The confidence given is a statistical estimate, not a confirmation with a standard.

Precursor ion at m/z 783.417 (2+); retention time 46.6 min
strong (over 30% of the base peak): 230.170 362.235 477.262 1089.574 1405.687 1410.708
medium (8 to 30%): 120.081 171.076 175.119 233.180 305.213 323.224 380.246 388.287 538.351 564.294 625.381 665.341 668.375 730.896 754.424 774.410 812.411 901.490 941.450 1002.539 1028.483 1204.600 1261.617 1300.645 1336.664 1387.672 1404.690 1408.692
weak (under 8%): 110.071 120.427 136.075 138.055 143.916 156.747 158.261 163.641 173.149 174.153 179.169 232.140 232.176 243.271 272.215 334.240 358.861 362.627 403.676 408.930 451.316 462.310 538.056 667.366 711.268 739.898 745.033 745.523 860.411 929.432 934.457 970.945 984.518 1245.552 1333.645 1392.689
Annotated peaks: 477.262 b2; 1089.574 y7; 362.235 b1; 941.450 b6; 625.381 y3; 305.213 tag ion; 730.896 b8++; 1204.600 y8; 774.410 precursor-H2O++; 754.424 y4; 564.294 b3; 1028.483 b7; 1002.539 y6; 538.351 y2; 901.490 y5; 665.341 b4; 812.411 b5; 120.081 F immonium; 334.240 a1
Candidate peptides:
- [TMTpro]-GDSTFESK[TMTpro]S [confident, 99%]
Modifications: a TMTpro tag on the N-terminus and a TMTpro tag on K8
Chemical formula: C55[13C]14H110N12[15N]4O24
Matched intensity: 44%
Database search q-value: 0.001
Organism: Homo sapiens
Measured neutral mass: 1564.819 Da
Specificity: one end was not made by the enzyme

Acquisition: Origin (species): Homo sapiens. The sample was digested using trypsin. Mass spectrometer Orbitrap Exploris 480, fragmentation HCD.